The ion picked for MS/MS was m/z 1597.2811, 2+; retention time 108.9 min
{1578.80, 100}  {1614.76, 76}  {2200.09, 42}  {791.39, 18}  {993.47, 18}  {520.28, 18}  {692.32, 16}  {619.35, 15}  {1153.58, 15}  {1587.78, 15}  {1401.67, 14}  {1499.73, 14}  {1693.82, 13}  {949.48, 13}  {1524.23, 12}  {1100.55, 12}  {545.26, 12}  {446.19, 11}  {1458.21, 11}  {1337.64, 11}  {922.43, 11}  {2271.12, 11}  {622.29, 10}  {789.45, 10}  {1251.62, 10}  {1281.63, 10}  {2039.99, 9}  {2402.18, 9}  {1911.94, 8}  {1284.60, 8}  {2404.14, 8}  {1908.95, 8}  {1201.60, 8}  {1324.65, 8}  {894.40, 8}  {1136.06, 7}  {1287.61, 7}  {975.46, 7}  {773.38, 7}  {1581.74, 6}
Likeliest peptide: TSQEVFVMAPHSK(cm)DPSIQGFC(cam)GIVEIMK
Assignment confidence: low, 50%
Assigned peaks:
* 446.19 = b4
* 520.28 = y4
* 545.26 = b5
* 619.35 = y5
* 692.32 = b6
* 773.38 = b7-H2O
* 789.45 = y7
* 791.39 = b7
* 922.43 = b8
* 949.48 = y8
* 975.46 = b9-H2O
* 993.47 = b9
* 1153.58 = y10
* 1251.62 = y22++
* 1281.63 = y11
* 1337.64 = b24++
* 1524.23 = b27++
* 1578.80 = y14
* 1693.82 = y15

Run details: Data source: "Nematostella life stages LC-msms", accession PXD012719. The sample was prepared from Nematostella vectensis. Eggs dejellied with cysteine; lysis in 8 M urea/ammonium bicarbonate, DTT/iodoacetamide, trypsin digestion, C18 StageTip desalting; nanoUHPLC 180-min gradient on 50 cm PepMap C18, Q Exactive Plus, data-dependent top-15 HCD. Protein digestion was performed with trypsin. Acquired with HCD fragmentation.